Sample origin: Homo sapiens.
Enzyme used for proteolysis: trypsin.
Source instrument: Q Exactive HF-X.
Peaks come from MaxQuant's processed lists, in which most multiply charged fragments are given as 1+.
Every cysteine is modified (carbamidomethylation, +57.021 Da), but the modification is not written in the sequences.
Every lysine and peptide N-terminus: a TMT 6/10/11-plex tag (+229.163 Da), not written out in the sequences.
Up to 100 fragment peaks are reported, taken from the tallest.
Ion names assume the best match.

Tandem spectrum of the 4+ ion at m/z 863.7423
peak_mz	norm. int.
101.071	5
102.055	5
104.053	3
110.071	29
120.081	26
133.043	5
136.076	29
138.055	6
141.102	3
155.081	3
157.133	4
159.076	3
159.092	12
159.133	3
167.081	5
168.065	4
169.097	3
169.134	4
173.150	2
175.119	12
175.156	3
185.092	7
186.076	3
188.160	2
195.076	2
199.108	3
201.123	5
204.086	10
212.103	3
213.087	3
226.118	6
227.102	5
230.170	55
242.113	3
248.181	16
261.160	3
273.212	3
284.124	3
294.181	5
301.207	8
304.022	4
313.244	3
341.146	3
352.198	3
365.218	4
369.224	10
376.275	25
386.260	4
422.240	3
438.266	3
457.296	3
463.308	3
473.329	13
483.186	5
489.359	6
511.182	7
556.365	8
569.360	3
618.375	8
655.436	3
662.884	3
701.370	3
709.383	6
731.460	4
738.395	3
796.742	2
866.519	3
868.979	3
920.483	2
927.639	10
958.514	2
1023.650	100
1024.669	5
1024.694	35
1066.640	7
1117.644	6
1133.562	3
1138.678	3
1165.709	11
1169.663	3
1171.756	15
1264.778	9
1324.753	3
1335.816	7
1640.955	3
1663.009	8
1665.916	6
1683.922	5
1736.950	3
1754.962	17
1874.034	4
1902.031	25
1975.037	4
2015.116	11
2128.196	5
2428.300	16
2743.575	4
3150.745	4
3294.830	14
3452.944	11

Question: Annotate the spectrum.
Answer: {"y1": 175.119, "y3": 369.224, "y7": 1023.650, "y8": 1138.678, "y9": 1324.753, "y9 2+": 662.884, "y20": 2743.575, "b1": 301.207, "b2": 438.266, "b5": 709.383, "b6": 1066.640, "b7": 1165.709, "b8": 1264.778, "b9": 1335.816, "b12": 1683.922, "b13": 1754.962, "b14": 1902.031, "b15": 2015.116, "b16": 2128.196, "y3-NH3": 352.198, "b12-H2O": 1665.916, "b13-H2O": 1736.950, "b13-H2O 2+": 868.979, "a1": 273.212, "a14": 1874.034, "int. SA": 159.076, "int. DP-CO": 185.092, "int. PT": 199.108, "int. DP": 213.087, "int. FL": 261.160, "int. VPP": 294.181, "int. PTK": 556.365, "int. PTKV": 655.436, "imm H": 110.071, "imm F": 120.081, "imm C(cam)": 133.043, "imm W": 159.092, "intact tag": 230.170}

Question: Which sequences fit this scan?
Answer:
- AHGVDKVVACTSAFLLWDPTKVPPR - 99%

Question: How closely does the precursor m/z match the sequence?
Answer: Theoretical m/z = 863.7427, thus error = -0.5 ppm.